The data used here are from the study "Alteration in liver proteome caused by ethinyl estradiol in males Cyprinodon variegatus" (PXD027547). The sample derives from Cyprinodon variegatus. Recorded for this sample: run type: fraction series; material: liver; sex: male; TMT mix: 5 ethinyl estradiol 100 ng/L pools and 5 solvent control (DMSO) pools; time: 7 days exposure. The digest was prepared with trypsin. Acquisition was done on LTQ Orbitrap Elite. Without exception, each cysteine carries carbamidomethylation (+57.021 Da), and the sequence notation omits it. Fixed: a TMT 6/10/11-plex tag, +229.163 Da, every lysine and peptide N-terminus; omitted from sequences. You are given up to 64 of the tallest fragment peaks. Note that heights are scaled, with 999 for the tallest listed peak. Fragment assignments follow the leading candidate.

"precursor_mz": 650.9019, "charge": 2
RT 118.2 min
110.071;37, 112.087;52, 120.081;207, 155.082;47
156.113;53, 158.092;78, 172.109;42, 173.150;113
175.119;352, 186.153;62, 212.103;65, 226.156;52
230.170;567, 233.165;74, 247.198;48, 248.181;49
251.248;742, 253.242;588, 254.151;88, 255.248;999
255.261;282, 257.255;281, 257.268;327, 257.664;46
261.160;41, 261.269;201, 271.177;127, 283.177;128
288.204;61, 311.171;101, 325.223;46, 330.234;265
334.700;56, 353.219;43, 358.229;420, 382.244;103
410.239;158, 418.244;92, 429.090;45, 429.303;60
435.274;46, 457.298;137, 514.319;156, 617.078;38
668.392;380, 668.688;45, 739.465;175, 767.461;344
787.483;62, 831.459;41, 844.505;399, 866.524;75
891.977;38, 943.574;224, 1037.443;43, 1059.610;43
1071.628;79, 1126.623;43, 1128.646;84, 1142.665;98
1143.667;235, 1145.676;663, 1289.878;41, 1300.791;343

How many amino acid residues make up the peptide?
10 residues in total.

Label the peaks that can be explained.
175.119 y1 +R | 288.204 y2 +L | 435.274 y3 +F | 787.483 y7 | 844.505 y8 +G | 943.574 y9 +V | 358.229 b1 +Q | 457.298 b2 +V | 514.319 b3 +G | 668.392 b5 +PG | 767.461 b6 +V | 866.524 b7 +V | 158.092 y1-NH3 | 271.177 y2-NH3 | 418.244 y3-NH3 | 330.234 a1 | 429.303 a2 | 739.465 a6 | 1300.791 prec | 212.103 internal-GPG | 254.151 internal-VGP | 311.171 internal-VGPG | 353.219 internal-PGVV | 112.087 immonium R-NH3 | 120.081 immonium F | 230.170 cleaved tag

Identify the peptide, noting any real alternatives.
* QVGPGVVFLR - 0.99

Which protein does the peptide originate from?
cholesterol 7-desaturase (A0A3Q2ECS1), residues 333 to 342.

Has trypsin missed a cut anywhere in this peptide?
Missed sites: 0.

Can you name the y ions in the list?
y1, y2, y3, y7, y8 and y9.